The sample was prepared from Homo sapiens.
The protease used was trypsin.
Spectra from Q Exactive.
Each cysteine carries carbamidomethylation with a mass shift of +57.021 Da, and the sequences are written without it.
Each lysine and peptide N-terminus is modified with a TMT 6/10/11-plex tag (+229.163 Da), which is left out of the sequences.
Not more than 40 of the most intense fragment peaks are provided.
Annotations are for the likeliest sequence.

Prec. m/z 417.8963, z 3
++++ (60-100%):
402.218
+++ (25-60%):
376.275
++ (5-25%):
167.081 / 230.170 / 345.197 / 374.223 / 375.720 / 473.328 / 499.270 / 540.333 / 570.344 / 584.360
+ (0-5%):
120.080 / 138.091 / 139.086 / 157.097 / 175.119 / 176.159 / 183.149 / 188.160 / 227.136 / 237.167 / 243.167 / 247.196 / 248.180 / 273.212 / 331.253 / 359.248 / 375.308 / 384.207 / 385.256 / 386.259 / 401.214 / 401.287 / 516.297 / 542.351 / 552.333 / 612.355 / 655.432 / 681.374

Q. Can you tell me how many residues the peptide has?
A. Peptide length = 7 residues.

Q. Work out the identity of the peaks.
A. 376.275 [y1 +K], 473.328 [y2 +P], 237.167 [y2^2+], 345.197 [b1 +D], 402.218 [b2 +G], 499.270 [b3 +P], 612.355 [b4 +I], 359.248 [y1-NH3], 542.351 [y3-H3PO4], 655.432 [y4-H3PO4], 384.207 [b2-H2O], 681.374 [b5-H3PO4], 374.223 [a2], 584.360 [a4], 230.170 [tag ion]

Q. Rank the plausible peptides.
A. DGPIS[+79.9663]PK (confidence 0.99)

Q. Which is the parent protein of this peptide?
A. PH-interacting protein (PHIP, Q8WWQ0), residues 907 to 913.

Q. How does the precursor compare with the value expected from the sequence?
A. Since the calculated m/z is 417.8965, the error works out to -0.5 ppm.